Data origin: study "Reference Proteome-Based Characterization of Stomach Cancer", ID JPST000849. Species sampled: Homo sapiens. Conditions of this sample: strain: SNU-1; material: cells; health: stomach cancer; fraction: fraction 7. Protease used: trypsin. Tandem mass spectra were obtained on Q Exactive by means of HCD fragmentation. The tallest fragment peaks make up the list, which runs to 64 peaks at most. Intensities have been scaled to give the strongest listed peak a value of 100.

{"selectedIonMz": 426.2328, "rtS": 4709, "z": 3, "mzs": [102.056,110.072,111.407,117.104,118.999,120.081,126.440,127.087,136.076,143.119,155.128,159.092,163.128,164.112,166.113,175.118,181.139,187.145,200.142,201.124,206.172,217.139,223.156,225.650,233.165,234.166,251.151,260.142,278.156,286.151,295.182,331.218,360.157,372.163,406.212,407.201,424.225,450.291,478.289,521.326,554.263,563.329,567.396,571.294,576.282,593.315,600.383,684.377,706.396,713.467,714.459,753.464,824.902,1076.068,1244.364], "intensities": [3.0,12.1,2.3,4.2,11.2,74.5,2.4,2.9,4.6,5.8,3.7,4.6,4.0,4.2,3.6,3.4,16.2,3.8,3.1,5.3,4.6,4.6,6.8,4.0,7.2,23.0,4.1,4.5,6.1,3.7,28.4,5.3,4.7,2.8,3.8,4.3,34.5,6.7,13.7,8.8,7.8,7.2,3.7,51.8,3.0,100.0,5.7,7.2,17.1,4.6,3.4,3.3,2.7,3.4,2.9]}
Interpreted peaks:
ion	m/z
y1	181.139
y2	295.182
y3	424.225
y4	571.294
y4(2+)	286.151
y5	684.377
b2	234.166
b3	331.218
b3(2+)	166.113
b4	478.289
b5	593.315
b6	706.396
y1-18	163.128
y1-17	164.112
y2-17	278.156
y3-18	406.212
y3-17	407.201
y4-17	554.263
b2-17	217.139
b5-17	576.282
a2	206.172
a4	450.291
internal-PFD	360.157
immonium E	102.056
immonium F	120.081
Rank 1: R[Label:13C(6)]APFDLFENR[Label:13C(6)] 0.99
Modifications: a heavy SILAC label on R1 and a heavy SILAC label on R10
Matched intensity: 75%
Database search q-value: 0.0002
Protein: Heat shock protein HSP 90-alpha (HSP90AA1, P07900)
Organism: Homo sapiens